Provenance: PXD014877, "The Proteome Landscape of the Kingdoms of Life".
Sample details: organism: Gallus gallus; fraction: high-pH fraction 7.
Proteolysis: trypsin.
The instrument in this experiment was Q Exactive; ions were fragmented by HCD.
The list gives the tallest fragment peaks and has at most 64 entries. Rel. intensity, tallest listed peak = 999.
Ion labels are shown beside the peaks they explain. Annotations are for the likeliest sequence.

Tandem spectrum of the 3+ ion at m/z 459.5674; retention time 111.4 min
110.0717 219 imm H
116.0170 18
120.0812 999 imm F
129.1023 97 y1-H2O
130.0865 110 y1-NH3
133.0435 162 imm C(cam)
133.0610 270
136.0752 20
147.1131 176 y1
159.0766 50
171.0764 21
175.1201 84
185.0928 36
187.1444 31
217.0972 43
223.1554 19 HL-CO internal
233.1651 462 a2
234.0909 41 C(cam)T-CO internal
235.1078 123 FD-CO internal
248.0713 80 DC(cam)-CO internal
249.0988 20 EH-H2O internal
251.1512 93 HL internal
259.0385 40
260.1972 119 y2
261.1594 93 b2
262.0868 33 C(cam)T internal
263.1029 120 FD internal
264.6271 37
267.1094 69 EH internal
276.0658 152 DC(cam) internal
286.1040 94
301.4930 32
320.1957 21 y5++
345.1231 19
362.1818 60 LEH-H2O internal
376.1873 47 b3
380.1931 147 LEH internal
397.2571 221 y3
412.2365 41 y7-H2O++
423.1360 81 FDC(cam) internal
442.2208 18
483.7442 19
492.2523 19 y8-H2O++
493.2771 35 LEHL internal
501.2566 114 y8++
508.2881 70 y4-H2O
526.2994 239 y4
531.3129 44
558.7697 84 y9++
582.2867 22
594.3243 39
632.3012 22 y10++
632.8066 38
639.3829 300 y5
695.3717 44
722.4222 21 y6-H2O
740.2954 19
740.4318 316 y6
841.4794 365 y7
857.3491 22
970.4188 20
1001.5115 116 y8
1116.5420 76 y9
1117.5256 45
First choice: LFDC(cam)TTLEHLK [99%]
Formula: C61H97N15O19S
Calculated monoisotopic mass: 1375.6806 Da
Precursor error: -0.2 ppm
Explained intensity: 83%
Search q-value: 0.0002
From protein: Eukaryotic translation initiation factor 3 subunit I (EIF3I, E1C6T8)
Residues: 214-224
Protein's organism: Gallus gallus
Observed mass: 1375.680 Da